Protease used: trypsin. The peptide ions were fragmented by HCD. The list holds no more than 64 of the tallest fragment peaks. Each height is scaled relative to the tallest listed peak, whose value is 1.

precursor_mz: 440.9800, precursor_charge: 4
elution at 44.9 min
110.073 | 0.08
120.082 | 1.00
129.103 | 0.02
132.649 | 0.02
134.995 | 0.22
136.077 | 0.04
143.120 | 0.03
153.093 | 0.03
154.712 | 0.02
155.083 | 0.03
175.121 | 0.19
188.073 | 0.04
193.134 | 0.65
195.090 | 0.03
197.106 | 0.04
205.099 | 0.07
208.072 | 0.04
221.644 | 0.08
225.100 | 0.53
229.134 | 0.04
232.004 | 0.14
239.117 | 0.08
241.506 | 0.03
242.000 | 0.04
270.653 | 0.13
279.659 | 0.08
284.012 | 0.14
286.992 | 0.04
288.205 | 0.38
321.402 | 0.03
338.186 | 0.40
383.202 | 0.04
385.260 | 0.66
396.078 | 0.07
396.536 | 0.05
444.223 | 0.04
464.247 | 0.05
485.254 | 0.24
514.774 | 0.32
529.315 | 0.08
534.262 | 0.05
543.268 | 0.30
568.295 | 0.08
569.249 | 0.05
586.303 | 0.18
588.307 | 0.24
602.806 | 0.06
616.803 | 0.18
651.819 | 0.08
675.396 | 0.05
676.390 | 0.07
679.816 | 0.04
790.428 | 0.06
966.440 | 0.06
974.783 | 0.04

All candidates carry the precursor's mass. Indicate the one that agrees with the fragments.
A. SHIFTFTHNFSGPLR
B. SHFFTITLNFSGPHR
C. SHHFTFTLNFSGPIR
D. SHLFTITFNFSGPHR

A
b and y ions that find a matching peak: 17 for A, 4 for B, 11 for C and 6 for D.

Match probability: 0.99
Peak identities: 110.07 -> Imm-H, 120.08 -> Imm-F, 155.08 -> internal GP, 175.12 -> y1, 193.13 -> y3(2+), 197.11 -> a2, 221.64 -> y4(2+), 225.10 -> b2, 239.12 -> internal TH, 288.21 -> y2, 338.19 -> b3, 385.26 -> y3, 464.25 -> y8(2+), 485.25 -> b4, 514.77 -> y9(2+), 529.32 -> y5, 534.26 -> b9-18(2+), 543.27 -> b9(2+), 568.30 -> b5-18, 586.30 -> b5, 588.31 -> y10(2+), 616.80 -> b10(2+), 676.39 -> y6, 790.43 -> y7